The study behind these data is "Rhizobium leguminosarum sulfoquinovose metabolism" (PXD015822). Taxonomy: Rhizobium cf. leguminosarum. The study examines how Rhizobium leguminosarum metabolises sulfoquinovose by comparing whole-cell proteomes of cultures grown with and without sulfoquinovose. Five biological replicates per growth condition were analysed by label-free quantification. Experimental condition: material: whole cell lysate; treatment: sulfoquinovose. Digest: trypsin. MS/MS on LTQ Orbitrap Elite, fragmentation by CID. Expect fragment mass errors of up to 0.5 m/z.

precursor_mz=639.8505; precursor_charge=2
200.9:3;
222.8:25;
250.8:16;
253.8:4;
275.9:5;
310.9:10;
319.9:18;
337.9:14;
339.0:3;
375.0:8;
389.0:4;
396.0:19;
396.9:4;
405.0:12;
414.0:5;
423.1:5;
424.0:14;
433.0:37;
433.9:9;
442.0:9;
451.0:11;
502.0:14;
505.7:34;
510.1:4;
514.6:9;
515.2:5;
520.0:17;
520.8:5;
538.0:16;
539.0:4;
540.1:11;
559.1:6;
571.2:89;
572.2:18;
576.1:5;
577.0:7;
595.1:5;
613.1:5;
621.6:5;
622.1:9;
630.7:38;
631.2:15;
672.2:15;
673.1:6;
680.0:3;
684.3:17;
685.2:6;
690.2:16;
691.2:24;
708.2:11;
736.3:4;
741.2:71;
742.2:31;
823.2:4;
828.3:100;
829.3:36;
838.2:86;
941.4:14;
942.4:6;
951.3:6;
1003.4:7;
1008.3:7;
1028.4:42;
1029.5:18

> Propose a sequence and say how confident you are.
SYSISGIPVVEK, 99%

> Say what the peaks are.
a2 222.8 | b2 250.8 | y2 275.9 | b3-H2O 319.9 | b3 337.9 | y3 375.0 | a4 423.1 | b4-H2O 433.0 | b4-H2O+i 433.9 | b4 451.0 | y10-H2O^2 505.7 | a5 510.1 | y10^2 514.6 | b5-H2O 520.0 | b5 538.0 | b5+i 539.0 | y5 571.2 | y5+i 572.2 | b6-H2O 577.0 | b6 595.1 | precursor-H2O^2 630.7 | y6 684.3 | y6+i 685.2 | b7-H2O 690.2 | b7 708.2 | y7 741.2 | y7+i 742.2 | y8 828.3 | y8+i 829.3 | y9 941.4 | y9+i 942.4 | b10 1003.4 | y10 1028.4 | y10+i 1029.5

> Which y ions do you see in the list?
y2, y3, y5, y6, y7, y8, y9 and y10.

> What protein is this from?
Inosine-5'-monophosphate dehydrogenase (guaB, A0A154IG25, Rhizobium leguminosarum), residues 120 to 131 (shared; other genes: 1).

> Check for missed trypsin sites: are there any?
Count: 0.

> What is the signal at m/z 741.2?
It is y7 at m/z 741.2: the last 7 residues (GIPVVEK), charge 1+.